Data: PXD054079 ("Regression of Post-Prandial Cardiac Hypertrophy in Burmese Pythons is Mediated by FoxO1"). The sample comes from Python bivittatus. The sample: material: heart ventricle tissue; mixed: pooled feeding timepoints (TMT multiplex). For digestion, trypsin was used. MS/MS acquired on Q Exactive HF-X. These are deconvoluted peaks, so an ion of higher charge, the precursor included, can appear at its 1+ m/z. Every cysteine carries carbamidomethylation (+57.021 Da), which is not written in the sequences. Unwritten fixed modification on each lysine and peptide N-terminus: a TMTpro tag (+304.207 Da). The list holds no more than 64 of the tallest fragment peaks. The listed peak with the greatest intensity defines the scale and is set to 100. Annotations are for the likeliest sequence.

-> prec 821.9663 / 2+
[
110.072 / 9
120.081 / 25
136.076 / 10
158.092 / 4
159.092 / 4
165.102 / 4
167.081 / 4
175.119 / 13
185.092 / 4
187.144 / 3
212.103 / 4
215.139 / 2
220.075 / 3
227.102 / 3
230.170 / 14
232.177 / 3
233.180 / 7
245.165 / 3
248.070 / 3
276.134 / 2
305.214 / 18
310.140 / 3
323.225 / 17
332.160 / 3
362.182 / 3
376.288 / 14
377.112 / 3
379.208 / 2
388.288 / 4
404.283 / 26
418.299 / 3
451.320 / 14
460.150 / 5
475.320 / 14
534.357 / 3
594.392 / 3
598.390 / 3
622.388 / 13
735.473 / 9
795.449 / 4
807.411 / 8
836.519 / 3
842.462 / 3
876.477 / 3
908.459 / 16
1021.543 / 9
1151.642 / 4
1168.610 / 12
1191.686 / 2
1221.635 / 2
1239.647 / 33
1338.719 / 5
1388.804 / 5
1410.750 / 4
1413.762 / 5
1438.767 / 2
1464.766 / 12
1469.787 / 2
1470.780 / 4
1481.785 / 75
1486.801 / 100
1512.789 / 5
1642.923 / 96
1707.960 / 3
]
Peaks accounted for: y1 = 175.119, y3 = 379.208, y9 = 807.411, y10 = 908.459, y11 = 1021.543, y12 = 1168.610, y13 = 1239.647, b1 = 404.283, b2 = 475.320, b3 = 622.388, b4 = 735.473, b5 = 836.519, b10 = 1151.642, y1-NH3 = 158.092, y3-NH3 = 362.182, y13-H2O = 1221.635, a1 = 376.288, a3 = 594.392, prec = 1642.923, imm. F = 120.081, whole tag = 305.214
Best candidate: VAFITGGGSGIGFR
Conf.: 99%
Modifications: only the fixed ones
Formula: C69[13C]7H120N18[15N]2O20
Share of listed intensity explained: 47%
Bonds covered: 8 of 13
Protein match: Peroxisomal 2,4-dienoyl-CoA reductase [(3E)-enoyl-CoA-producing] (DECR2, A0A9F5IMP0)
Location: 36-49
Precursor neutral mass: 1641.918 Da
Residues the ladder does not order: G6-G10, G12-F13